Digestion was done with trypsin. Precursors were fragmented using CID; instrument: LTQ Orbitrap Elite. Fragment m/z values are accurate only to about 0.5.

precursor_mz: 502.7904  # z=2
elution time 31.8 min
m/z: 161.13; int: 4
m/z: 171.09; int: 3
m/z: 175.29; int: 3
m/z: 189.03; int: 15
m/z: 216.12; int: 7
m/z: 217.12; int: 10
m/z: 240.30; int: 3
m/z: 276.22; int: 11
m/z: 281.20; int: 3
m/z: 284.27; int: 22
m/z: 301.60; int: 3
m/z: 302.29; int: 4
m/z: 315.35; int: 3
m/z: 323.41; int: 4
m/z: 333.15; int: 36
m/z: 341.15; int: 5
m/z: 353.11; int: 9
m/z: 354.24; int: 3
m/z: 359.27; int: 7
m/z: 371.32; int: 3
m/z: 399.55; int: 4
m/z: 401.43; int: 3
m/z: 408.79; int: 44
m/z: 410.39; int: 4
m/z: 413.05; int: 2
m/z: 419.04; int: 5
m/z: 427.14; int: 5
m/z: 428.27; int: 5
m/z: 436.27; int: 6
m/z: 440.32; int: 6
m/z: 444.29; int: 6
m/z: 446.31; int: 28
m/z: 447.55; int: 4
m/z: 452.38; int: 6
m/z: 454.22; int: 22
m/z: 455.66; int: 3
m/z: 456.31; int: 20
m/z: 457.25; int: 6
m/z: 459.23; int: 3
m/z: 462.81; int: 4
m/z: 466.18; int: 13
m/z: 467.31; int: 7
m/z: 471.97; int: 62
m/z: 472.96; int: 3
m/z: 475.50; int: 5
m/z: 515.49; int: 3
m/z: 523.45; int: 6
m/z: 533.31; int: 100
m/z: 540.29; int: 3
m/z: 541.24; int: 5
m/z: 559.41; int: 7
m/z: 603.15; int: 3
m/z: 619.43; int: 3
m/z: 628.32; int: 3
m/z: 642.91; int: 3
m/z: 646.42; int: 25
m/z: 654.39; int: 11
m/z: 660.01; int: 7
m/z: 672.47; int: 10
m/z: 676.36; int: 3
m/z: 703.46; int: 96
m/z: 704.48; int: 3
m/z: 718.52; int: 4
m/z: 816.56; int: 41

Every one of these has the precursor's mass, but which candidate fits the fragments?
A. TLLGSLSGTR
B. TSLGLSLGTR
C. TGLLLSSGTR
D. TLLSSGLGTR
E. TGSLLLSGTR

B, namely TSLGLSLGTR. Matched b and y ions stand at 7 for A, 17 for B, 5 for C, 7 for D and 10 for E.

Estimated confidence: 99%
Marked peaks:
* 161.13 = a2
* 171.09 = b2-H2O
* 175.29 = y1
* 189.03 = b2
* 276.22 = y2
* 284.27 = b3-H2O
* 302.29 = b3
* 333.15 = y3
* 341.15 = b4-H2O
* 359.27 = b4
* 408.79 = y8²⁺
* 428.27 = y4-H2O
* 446.31 = y4
* 454.22 = b5-H2O
* 533.31 = y5
* 541.24 = b6-H2O
* 559.41 = b6
* 646.42 = y6
* 654.39 = b7-H2O
* 672.47 = b7
* 703.46 = y7
* 704.48 = y7 iso1
* 816.56 = y8